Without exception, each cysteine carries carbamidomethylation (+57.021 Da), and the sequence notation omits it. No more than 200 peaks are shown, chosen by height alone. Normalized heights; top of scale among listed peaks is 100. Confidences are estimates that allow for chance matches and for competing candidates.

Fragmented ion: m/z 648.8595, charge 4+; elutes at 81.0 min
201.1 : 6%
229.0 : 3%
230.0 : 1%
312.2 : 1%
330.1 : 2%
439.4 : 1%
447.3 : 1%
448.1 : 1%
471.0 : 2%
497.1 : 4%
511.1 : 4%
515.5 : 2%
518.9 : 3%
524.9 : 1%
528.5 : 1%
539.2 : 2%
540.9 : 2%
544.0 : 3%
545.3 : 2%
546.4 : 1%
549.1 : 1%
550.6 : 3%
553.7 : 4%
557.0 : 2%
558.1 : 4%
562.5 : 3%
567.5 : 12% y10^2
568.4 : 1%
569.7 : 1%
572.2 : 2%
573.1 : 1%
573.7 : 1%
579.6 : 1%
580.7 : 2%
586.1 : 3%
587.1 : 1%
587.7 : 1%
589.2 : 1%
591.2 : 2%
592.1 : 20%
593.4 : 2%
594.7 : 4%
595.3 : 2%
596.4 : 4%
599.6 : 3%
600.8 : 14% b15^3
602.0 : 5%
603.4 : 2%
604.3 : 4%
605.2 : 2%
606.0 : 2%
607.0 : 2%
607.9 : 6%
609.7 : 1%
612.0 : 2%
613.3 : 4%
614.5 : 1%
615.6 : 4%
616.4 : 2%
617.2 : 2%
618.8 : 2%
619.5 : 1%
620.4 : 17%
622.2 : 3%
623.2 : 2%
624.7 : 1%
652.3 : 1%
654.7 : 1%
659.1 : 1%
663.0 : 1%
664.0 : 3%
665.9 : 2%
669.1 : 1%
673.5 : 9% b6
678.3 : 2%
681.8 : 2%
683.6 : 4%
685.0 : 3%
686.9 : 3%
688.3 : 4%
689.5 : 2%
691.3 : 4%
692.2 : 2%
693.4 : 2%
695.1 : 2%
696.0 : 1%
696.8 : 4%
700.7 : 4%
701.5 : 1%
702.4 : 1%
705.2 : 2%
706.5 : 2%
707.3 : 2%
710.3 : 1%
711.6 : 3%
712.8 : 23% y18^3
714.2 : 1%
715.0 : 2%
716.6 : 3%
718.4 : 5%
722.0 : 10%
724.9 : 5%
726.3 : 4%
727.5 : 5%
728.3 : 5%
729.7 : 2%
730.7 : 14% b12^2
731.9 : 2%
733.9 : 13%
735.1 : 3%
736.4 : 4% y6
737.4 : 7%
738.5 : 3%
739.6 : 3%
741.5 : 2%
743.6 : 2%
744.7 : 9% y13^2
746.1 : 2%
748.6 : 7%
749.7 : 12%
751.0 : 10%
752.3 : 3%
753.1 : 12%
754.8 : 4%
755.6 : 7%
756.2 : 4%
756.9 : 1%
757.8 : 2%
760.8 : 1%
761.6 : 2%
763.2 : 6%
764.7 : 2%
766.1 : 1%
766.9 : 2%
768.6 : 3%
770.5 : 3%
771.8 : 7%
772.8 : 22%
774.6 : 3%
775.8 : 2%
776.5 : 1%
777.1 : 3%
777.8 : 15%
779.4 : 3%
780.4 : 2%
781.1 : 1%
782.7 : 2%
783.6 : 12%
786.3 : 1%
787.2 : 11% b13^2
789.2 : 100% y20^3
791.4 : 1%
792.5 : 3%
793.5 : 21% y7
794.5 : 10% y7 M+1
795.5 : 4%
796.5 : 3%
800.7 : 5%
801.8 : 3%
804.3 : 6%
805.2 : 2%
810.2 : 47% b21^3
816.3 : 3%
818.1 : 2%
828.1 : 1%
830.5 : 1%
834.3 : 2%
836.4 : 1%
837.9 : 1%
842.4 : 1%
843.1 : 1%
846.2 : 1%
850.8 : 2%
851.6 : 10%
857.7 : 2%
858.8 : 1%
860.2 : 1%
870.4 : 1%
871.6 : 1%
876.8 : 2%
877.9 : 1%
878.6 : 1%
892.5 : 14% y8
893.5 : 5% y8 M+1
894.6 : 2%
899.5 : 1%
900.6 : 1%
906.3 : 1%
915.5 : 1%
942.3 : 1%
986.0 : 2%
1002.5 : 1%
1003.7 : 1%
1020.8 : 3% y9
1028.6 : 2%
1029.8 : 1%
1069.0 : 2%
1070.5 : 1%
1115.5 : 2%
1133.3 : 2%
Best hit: DITQSKYRLPQELKVGTREALF, probability 0.99
Modifications: none | Error: +0.7 ppm | Backbone bonds with an ion: 10 of 21 | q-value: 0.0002 | Protein match: Hexokinase-1 (hxk1, Q09756) | Protein positions: 110-131 | Organism: Schizosaccharomyces pombe | Measured neutral mass: 2591.409 Da | Order not shown by the fragments: D1-I2, T3-Q4, S5-K6, Y7-L9, P10-E12, T17-L21

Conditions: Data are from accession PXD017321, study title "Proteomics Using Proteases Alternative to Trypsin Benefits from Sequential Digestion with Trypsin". The sample was sourced from Schizosaccharomyces pombe OY26. Sample conditions: strain: oy26; material: whole cell lysate; extract: in-gel digest with AspN. Cleaved with Asp-N. Mass spectrometer: LTQ Orbitrap Elite. Fragmentation method: CID. Low-resolution MS/MS; allow 0.5 m/z on fragment masses.